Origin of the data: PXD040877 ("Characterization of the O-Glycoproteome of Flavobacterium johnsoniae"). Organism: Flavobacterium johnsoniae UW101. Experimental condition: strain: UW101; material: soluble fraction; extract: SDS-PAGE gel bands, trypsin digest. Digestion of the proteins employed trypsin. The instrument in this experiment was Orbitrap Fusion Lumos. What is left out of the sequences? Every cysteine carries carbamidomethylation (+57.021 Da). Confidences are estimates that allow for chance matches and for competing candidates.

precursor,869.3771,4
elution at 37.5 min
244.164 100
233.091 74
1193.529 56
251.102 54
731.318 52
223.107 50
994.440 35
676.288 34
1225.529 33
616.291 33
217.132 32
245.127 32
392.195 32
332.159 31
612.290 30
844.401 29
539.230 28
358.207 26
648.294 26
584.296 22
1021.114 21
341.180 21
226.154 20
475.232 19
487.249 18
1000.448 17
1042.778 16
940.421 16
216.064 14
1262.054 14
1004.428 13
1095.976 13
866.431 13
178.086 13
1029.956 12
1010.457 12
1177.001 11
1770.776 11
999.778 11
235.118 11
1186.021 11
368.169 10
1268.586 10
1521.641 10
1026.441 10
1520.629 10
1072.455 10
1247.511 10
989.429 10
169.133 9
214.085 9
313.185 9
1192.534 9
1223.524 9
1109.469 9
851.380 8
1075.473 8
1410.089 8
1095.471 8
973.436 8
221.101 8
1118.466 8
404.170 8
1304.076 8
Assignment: YSVPFFM(ox)HPVSDM(ox)RLDCLENCIDEENPK
Reliability: almost certain
Modifications: oxidation on M7 and oxidation on M13; Monoisotopic mass: 3473.5036 Da; Precursor error: -7.0 ppm; Bonds covered: 14 of 27; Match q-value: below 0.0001; Protein match: 2OG-Fe(II) oxygenase (Fjoh_2839, A5FG14); Protein's organism: Flavobacterium johnsoniae; Order not fixed by the main ion series: Y1-S2, V3-H8, V10-D12, M13-D16, C17-L18, P27-K28
Peak labels: 217.132 (internal PF-CO); 223.107 (a2); 226.154 (y2-H2O); 233.091 (b2-H2O); 235.118 (internal HP); 244.164 (y2); 245.127 (internal PF); 251.102 (b2); 332.159 (b3-H2O); 341.180 (y3-NH3); 358.207 (y3); 392.195 (internal PFF); 487.249 (y4); 539.230 (internal PFFM(ox)); 616.291 (y5); 676.288 (internal PFFM(ox)H); 731.318 (y6); 844.401 (y7); 994.440 (y16-CH4SO^2); 1004.428 (y8); 1026.441 (y16^2); 1075.473 (y26^3); 1118.466 (y9); 1177.001 (y19^2); 1193.529 (y20-CH4SO^2); 1225.529 (y20^2); 1247.511 (y10); 1520.629 (y12); 1521.641 (y12 M+1)